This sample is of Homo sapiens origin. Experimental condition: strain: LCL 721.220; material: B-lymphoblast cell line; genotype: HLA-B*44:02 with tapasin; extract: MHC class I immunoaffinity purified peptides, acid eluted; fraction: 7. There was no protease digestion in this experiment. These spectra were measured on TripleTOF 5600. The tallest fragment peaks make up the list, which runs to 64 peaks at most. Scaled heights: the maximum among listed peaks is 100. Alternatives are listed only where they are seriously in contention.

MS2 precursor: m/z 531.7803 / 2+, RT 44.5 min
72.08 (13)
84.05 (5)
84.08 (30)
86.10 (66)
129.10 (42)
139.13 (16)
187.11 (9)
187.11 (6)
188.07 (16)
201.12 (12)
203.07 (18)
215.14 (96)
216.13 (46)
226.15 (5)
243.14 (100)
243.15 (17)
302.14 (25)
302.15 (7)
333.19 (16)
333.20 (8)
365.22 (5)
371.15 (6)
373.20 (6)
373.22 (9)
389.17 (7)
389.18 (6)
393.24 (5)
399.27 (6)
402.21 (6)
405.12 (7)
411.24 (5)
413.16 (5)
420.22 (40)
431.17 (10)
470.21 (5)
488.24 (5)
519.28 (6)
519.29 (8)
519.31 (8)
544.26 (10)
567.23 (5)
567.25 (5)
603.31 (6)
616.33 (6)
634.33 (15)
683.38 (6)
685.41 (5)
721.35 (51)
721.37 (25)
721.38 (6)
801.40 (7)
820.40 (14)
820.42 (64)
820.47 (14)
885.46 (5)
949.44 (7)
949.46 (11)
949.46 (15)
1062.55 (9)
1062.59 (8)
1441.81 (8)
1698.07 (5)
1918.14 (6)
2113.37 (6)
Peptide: LEVSDVSKW (almost certain, 99%)
Elemental formula: C48H75N11O16
Calculated mass: 1061.5393 Da
Bond coverage: 7 of 8
Protein: tRNA dimethylallyltransferase (TRIT1, Q9H3H1)
Residues: 347-355
Precursor neutral mass: 1061.546 Da
Order not fixed by the main ion series: K8-W9
Peak labels:
72.08 (13) "V immonium"
84.05 (5) "none"
84.08 (30) "none"
86.10 (66) "L/I immonium"
129.10 (42) "none"
139.13 (16) "none"
187.11 (9) "internal VS"
187.11 (6) "none"
188.07 (16) "none"
201.12 (12) "none"
203.07 (18) "none"
215.14 (96) "a2"
216.13 (46) "internal SK"
226.15 (5) "none"
243.14 (100) "b2"
243.15 (17) "none"
302.14 (25) "internal VSD"
302.15 (7) "none"
333.19 (16) "y2"
333.20 (8) "none"
365.22 (5) "none"
371.15 (6) "none"
373.20 (6) "none"
373.22 (9) "none"
389.17 (7) "internal SDVS"
389.18 (6) "none"
393.24 (5) "none"
399.27 (6) "none"
402.21 (6) "y3-H2O"
405.12 (7) "none"
411.24 (5) "none"
413.16 (5) "none"
420.22 (40) "y3"
431.17 (10) "none"
470.21 (5) "none"
488.24 (5) "none"
519.28 (6) "none"
519.29 (8) "y4"
519.31 (8) "none"
544.26 (10) "b5"
567.23 (5) "none"
567.25 (5) "none"
603.31 (6) "none"
616.33 (6) "none"
634.33 (15) "y5"
683.38 (6) "none"
685.41 (5) "none"
721.35 (51) "y6"
721.37 (25) "none"
721.38 (6) "none"
801.40 (7) "none"
820.40 (14) "none"
820.42 (64) "y7"
820.47 (14) "none"
885.46 (5) "none"
949.44 (7) "none"
949.46 (11) "none"
949.46 (15) "y8"
1062.55 (9) "p"
1062.59 (8) "none"
1441.81 (8) "none"
1698.07 (5) "none"
1918.14 (6) "none"
2113.37 (6) "none"